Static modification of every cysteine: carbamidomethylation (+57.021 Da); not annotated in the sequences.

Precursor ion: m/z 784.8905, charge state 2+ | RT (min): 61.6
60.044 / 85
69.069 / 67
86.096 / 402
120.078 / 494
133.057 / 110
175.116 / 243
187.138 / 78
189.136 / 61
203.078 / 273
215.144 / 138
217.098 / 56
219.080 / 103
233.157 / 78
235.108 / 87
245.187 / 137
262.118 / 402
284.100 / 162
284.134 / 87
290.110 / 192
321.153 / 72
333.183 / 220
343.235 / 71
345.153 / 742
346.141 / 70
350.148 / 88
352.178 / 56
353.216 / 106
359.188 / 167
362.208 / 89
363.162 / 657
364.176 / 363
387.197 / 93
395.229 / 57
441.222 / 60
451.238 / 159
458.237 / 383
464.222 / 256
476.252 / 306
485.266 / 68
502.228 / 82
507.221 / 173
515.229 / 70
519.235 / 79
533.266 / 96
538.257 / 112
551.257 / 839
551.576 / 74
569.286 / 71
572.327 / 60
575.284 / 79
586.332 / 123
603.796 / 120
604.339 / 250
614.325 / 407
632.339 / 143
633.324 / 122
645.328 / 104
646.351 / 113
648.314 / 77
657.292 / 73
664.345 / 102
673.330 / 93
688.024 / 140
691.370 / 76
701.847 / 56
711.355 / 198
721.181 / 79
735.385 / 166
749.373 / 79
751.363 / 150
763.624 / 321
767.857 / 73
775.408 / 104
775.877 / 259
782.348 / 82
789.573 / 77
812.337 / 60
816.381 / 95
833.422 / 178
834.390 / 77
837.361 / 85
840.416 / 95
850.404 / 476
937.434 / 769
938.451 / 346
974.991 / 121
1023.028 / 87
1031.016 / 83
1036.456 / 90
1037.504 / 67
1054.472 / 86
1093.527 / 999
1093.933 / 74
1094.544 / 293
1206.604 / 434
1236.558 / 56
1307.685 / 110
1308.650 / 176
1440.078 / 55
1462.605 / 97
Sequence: FNTIGVSDAISMGTR
Confidence: very high
Chemical formula: C66H109N19O23S
Theoretical neutral mass: 1567.7664 Da
Precursor error: +0.0 ppm
Matched intensity: 58%
Residues the ladder does not order: G13-T14
Fragment annotation: {"imm(S)": 60.04, "imm(L/I)": 86.10, "imm(F)": 120.08, "y1": 175.12, "int. SM": 219.08, "b2": 262.12, "y3": 333.18, "b3-H2O": 345.15, "b3-NH3": 346.14, "y7-H2O²⁺": 359.19, "b3": 363.16, "b4-H2O": 458.24, "y4": 464.22, "b4": 476.25, "b5": 533.27, "y11-H2O²⁺": 538.26, "y5": 551.26, "y12²⁺": 603.80, "a6": 604.34, "b6-H2O": 614.33, "b6": 632.34, "y13-H2O²⁺": 645.33, "y6": 664.35, "y14²⁺": 711.36, "y7": 735.39, "precursor-H2O²⁺": 775.88, "b8-H2O": 816.38, "b8": 834.39, "y8": 850.40, "y9": 937.43, "y11": 1093.53, "y12": 1206.60, "y13": 1307.69}

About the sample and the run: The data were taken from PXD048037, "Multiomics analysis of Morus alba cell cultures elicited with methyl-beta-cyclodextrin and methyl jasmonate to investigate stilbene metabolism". Biological source: Morus alba. Proteolytic enzyme: trypsin. Measured on 6550 iFunnel Q-TOF LC/MS (CID).